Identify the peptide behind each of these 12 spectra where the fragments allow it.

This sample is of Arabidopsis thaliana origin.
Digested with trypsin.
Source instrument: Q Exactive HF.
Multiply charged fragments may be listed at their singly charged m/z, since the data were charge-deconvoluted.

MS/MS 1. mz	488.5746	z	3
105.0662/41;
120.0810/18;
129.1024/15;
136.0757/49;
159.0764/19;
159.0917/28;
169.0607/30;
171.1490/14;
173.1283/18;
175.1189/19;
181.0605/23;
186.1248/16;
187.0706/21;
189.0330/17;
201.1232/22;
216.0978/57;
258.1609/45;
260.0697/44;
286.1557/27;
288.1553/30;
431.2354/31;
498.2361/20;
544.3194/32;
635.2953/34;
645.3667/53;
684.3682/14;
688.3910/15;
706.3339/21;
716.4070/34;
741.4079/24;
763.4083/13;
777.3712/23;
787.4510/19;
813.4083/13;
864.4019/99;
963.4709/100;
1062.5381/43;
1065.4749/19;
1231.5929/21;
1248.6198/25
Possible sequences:
  GEVLYLETHSC(+57.02)R	weak
  IGGKTDDALDDSTR	very weak
Different peptides fit this precursor.
Precursor neutral mass: 1462.702 Da
Fragment assignments, taking the likeliest candidate: y1 = 175.1189 | y8 = 1065.4749 | b2 = 187.0706 | b2-H2O = 169.0607 | a2 = 159.0764 | immonium Y = 136.0757

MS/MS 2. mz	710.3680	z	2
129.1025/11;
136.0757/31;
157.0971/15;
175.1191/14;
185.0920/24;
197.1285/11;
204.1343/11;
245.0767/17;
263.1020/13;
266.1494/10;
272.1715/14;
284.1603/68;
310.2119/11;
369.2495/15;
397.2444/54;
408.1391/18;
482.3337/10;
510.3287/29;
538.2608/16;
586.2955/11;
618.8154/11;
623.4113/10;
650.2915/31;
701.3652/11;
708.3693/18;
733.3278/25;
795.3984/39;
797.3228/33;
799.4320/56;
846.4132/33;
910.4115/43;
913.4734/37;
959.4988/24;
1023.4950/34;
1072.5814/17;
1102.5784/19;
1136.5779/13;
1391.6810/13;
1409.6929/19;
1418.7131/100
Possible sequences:
  SPVLLLM(+15.99)GGGM(+15.99)GAGK	very strong
Error: -3.3 ppm
Precursor neutral mass: 1418.721 Da
Fragment assignments: y2 = 204.1343 | y8 = 650.2915 | y9 = 797.3228 | y10 = 910.4115 | y11 = 1023.4950 | y12 = 1136.5779 | b2 = 185.0920 | b3 = 284.1603 | b4 = 397.2444 | b5 = 510.3287 | b6 = 623.4113 | y1-H2O = 129.1025 | y8-CH4SO = 586.2955 | y9-CH4SO = 733.3278 | y10-CH4SO = 846.4132 | y11-CH4SO = 959.4988 | y12-CH4SO = 1072.5814 | b3-H2O = 266.1494 | a2 = 157.0971 | a4 = 369.2495 | a5 = 482.3337 | prec-H2O^2 = 701.3652 | internal PVL = 310.2119

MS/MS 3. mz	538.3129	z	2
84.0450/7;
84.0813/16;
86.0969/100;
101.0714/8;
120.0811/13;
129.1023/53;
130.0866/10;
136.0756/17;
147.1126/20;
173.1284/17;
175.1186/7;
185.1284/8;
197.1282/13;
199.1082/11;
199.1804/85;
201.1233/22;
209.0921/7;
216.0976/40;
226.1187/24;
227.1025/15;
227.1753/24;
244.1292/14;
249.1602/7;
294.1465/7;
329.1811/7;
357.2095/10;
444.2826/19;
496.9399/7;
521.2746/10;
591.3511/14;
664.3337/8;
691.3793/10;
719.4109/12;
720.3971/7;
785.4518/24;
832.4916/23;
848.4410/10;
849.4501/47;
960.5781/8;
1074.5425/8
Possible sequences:
  DKLQFPSLK	very strong
Error: +3.6 ppm
Precursor neutral mass: 1074.611 Da
Fragment assignments: y1 = 147.1126 | y4 = 444.2826 | y5 = 591.3511 | y6 = 719.4109 | y7 = 832.4916 | y8 = 960.5781 | b2 = 244.1292 | b3 = 357.2095 | y1-H2O = 129.1023 | y1-NH3 = 130.0866 | b2-H2O = 226.1187 | b2-NH3 = 227.1025 | immonium Q-NH3 = 84.0450 | immonium K-NH3 = 84.0813 | immonium L/I = 86.0969 | immonium Q = 101.0714 | immonium F = 120.0811

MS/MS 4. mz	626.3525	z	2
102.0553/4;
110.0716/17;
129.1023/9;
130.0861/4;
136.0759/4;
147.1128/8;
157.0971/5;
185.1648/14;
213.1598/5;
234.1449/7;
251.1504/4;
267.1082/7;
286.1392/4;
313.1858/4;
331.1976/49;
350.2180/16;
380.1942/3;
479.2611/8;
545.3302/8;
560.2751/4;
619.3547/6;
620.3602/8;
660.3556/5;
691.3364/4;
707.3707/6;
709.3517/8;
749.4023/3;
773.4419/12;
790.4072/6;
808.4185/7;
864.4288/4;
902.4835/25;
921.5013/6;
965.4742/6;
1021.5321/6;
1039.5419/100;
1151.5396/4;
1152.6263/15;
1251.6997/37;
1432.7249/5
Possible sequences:
  VLHELDTLPSK	very strong
Error: +2.7 ppm
Precursor neutral mass: 1250.690 Da
Fragment assignments: y1 = 147.1128 | y2 = 234.1449 | y3 = 331.1976 | y5 = 545.3302 | y6 = 660.3556 | y7 = 773.4419 | y8 = 902.4835 | y9 = 1039.5419 | y10 = 1152.6263 | b2 = 213.1598 | b3 = 350.2180 | b4 = 479.2611 | b6 = 707.3707 | b7 = 808.4185 | b8 = 921.5013 | y1-H2O = 129.1023 | y1-NH3 = 130.0861 | y3-H2O = 313.1858 | y9-H2O = 1021.5321 | b7-H2O = 790.4072 | a2 = 185.1648 | prec = 1251.6997 | internal LH = 251.1504 | internal HE = 267.1082 | internal LHE = 380.1942 | immonium E = 102.0553 | immonium H = 110.0716

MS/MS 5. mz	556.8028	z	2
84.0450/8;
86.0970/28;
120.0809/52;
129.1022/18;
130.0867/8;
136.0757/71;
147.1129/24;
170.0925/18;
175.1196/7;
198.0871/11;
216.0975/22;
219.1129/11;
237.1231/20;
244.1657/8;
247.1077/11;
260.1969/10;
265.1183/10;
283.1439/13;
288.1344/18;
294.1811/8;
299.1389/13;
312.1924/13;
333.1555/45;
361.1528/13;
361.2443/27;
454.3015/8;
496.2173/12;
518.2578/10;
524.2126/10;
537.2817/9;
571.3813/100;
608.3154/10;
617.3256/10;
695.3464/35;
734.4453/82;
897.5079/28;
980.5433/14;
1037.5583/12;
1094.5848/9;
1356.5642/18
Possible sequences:
  GGTYYPITIK	very strong
Error: -0.3 ppm
Precursor neutral mass: 1111.591 Da
Fragment assignments: y1 = 147.1129 | y2 = 260.1969 | y3 = 361.2443 | y5 = 571.3813 | y6 = 734.4453 | y7 = 897.5079 | b3 = 216.0975 | y1-H2O = 129.1022 | y1-NH3 = 130.0867 | y8-H2O = 980.5433 | y9-H2O = 1037.5583 | b3-H2O = 198.0871 | b4-H2O = 361.1528 | b5-H2O = 524.2126 | internal TY-CO = 237.1231 | internal TY-H2O = 247.1077 | internal TY = 265.1183 | internal PIT-H2O = 294.1811 | internal PIT = 312.1924 | immonium L/I = 86.0970 | immonium Y = 136.0757

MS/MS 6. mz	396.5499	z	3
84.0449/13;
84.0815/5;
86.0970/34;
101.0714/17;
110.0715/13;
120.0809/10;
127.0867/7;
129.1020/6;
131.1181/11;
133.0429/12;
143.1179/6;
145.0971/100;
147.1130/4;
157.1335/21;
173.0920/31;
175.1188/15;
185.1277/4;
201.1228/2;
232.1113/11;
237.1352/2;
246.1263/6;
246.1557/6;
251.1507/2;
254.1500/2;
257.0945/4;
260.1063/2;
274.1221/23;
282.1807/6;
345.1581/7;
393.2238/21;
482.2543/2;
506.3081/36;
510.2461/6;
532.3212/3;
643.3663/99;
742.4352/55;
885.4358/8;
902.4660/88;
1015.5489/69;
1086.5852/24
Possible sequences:
  TALC(+57.02)VHLFAR	very strong
Error: -0.2 ppm
Precursor neutral mass: 1186.628 Da
Fragment assignments: y1 = 175.1188 | y2 = 246.1557 | y3 = 393.2238 | y4 = 506.3081 | y5 = 643.3663 | y6 = 742.4352 | y7 = 902.4660 | y8 = 1015.5489 | y9 = 1086.5852 | b2 = 173.0920 | y7-NH3 = 885.4358 | a2 = 145.0971 | internal AL-CO = 157.1335 | internal AL = 185.1277 | internal C(+57.02)V-CO = 232.1113 | internal VH = 237.1352 | internal LC(+57.02)-CO = 246.1263 | internal HL = 251.1507 | internal C(+57.02)V = 260.1063 | internal LC(+57.02) = 274.1221 | internal ALC(+57.02) = 345.1581 | internal LC(+57.02)VH = 510.2461 | immonium L/I = 86.0970 | immonium H = 110.0715 | immonium F = 120.0809 | immonium C(cam) = 133.0429

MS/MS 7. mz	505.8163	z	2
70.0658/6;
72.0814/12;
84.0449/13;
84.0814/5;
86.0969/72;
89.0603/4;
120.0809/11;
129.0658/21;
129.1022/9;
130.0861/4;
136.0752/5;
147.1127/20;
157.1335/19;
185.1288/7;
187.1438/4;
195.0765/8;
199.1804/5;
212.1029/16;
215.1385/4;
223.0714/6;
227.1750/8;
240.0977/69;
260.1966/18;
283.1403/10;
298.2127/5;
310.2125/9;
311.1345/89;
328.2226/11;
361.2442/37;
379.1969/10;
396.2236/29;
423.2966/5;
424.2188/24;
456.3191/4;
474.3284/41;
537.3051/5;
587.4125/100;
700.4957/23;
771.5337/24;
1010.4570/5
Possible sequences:
  (-17.03)-QQAILLTLK	very strong
Error: +0.9 ppm
Precursor neutral mass: 1009.618 Da
Fragment assignments: y1 = 147.1127 | y2 = 260.1966 | y3 = 361.2442 | y4 = 474.3284 | y5 = 587.4125 | y6 = 700.4957 | y7 = 771.5337 | b2 = 240.0977 | b3 = 311.1345 | b4 = 424.2188 | b5 = 537.3051 | y1-H2O = 129.1022 | y1-NH3 = 130.0861 | y4-H2O = 456.3191 | b2-NH3 = 223.0714 | a1 = 84.0449 | a2 = 212.1029 | a3 = 283.1403 | a4 = 396.2236 | internal AI-CO = 157.1335 | internal AI = 185.1288 | internal LT-CO = 187.1438 | internal IL-CO = 199.1804 | internal LT = 215.1385 | internal IL = 227.1750 | internal AIL = 298.2127 | internal LLT-H2O = 310.2125 | internal LLT = 328.2226 | immonium K-NH3 = 84.0814 | immonium L/I = 86.0969

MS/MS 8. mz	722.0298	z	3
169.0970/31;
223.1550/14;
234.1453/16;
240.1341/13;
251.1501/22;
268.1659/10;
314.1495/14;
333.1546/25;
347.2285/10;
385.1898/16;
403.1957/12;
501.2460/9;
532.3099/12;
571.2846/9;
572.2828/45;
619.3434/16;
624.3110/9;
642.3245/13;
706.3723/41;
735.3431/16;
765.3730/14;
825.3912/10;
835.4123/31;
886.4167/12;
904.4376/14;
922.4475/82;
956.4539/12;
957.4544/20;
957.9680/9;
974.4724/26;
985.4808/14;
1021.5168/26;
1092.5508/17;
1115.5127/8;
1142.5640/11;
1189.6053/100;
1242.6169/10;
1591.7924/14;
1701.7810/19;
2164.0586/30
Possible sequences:
  FGQPAAPFSAPAVSESSGQISK via the M+1 peak	strong
Precursor neutral mass: 2163.068 Da (M+1 peak)
Fragment assignments: y2 = 234.1453 | y3 = 347.2285 | y5 = 532.3099 | y6 = 619.3434 | y7 = 706.3723 | y8 = 835.4123 | y9 = 922.4475 | y10 = 1021.5168 | y11 = 1092.5508 | y12 = 1189.6053 | y16 = 1591.7924 | b3 = 333.1546 | b5 = 501.2460 | b6 = 572.2828 | b10 = 974.4724 | b12 = 1142.5640 | y9-H2O = 904.4376 | b9-NH3 = 886.4167 | b10-H2O = 956.4539 | b10-NH3 = 957.4544 | internal PA = 169.0970 | internal PAA = 240.1341 | internal PAV = 268.1659 | internal APFS = 403.1957 | internal PAAPFS = 571.2846

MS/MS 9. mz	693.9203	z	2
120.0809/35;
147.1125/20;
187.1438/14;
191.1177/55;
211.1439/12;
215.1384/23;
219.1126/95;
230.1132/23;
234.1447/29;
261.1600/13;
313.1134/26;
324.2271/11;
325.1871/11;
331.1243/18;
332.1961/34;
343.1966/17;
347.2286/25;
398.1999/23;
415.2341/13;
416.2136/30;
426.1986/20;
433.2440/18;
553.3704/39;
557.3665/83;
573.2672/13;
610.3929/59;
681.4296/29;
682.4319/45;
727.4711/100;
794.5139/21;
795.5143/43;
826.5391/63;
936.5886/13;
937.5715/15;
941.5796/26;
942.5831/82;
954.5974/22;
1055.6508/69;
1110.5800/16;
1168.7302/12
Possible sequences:
  AFLTQVGLPIISK	very strong
Error: -1.6 ppm
Precursor neutral mass: 1385.826 Da
Fragment assignments: y1 = 147.1125 | y2 = 234.1447 | y3 = 347.2286 | y5 = 557.3665 | y7 = 727.4711 | y8 = 826.5391 | y9 = 954.5974 | y10 = 1055.6508 | y11 = 1168.7302 | b2 = 219.1126 | b3 = 332.1961 | b4 = 433.2440 | y9-H2O = 936.5886 | y9-NH3 = 937.5715 | b4-H2O = 415.2341 | a2 = 191.1177 | internal LT-CO = 187.1438 | internal LP = 211.1439 | internal LT = 215.1384 | internal TQ = 230.1132 | internal FL = 261.1600 | internal LPI = 324.2271 | internal LTQ-H2O = 325.1871 | internal LTQ = 343.1966 | immonium F = 120.0809

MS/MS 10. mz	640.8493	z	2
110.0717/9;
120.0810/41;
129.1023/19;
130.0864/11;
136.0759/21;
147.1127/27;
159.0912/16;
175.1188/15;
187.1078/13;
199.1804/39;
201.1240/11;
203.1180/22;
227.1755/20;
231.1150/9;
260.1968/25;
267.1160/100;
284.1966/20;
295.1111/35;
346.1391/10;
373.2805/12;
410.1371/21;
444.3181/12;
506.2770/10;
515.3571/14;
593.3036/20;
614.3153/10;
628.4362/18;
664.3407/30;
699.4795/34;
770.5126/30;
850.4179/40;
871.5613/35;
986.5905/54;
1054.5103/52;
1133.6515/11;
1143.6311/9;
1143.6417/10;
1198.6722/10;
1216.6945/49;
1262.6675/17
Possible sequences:
  M(+15.99)FDTAALAALLK	very strong
Error: -0.4 ppm
Precursor neutral mass: 1279.684 Da
Fragment assignments: y1 = 147.1127 | y2 = 260.1968 | y3 = 373.2805 | y4 = 444.3181 | y5 = 515.3571 | y6 = 628.4362 | y7 = 699.4795 | y8 = 770.5126 | y9 = 871.5613 | y10 = 986.5905 | y11 = 1133.6515 | b2 = 295.1111 | b3 = 410.1371 | y1-H2O = 129.1023 | y1-NH3 = 130.0864 | b2-CH4SO = 231.1150 | b3-CH4SO = 346.1391 | a2 = 267.1160 | internal LL-CO = 199.1804 | internal LL = 227.1755 | immonium F = 120.0810

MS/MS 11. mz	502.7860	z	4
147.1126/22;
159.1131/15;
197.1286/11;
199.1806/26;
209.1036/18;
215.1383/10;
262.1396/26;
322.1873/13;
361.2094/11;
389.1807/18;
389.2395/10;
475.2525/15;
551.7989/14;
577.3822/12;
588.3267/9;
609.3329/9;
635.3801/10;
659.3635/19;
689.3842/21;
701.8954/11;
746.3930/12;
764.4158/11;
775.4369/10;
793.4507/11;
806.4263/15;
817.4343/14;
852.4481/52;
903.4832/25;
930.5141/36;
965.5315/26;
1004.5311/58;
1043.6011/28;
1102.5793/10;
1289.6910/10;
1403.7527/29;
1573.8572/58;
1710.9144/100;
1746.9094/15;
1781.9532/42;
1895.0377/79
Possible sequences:
  ILAHGITSLHLYTLNVDK	very strong
Error: -0.2 ppm
Precursor neutral mass: 2007.115 Da
Fragment assignments: y1 = 147.1126 | y2 = 262.1396 | y3 = 361.2094 | y4 = 475.2525 | y6 = 689.3842 | y7 = 852.4481 | y8 = 965.5315 | y9 = 1102.5793 | y9^2 = 551.7989 | y12 = 1403.7527 | y14 = 1573.8572 | y15 = 1710.9144 | y16 = 1781.9532 | y17 = 1895.0377 | b8 = 793.4507 | b10 = 1043.6011 | b8-H2O = 775.4369 | b13-H2O^2 = 701.8954 | a2 = 199.1806 | internal IT-H2O = 197.1286 | internal AH = 209.1036 | internal IT = 215.1383 | internal LAH = 322.1873

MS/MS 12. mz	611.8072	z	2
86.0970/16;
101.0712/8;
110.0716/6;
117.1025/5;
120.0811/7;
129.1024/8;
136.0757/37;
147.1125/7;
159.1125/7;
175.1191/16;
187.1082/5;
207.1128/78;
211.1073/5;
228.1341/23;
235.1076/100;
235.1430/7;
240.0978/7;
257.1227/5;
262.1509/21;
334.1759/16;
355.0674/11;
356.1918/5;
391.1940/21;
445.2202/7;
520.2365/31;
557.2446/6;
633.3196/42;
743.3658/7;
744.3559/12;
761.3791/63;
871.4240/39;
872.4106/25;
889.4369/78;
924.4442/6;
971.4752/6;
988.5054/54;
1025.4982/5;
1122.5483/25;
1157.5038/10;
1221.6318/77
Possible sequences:
  AYVQQLEESR	very strong
Error: +0.7 ppm
Precursor neutral mass: 1221.600 Da
Fragment assignments: y1 = 175.1191 | y2 = 262.1509 | y3 = 391.1940 | y4 = 520.2365 | y5 = 633.3196 | y6 = 761.3791 | y7 = 889.4369 | y7^2 = 445.2202 | y8 = 988.5054 | b2 = 235.1076 | b3 = 334.1759 | y6-H2O = 743.3658 | y6-NH3 = 744.3559 | y7-H2O = 871.4240 | y7-NH3 = 872.4106 | y8-NH3 = 971.4752 | a2 = 207.1128 | internal VQ = 228.1341 | internal QQ = 257.1227 | internal VQQ = 356.1918 | immonium L/I = 86.0970 | immonium Q = 101.0712 | immonium Y = 136.0757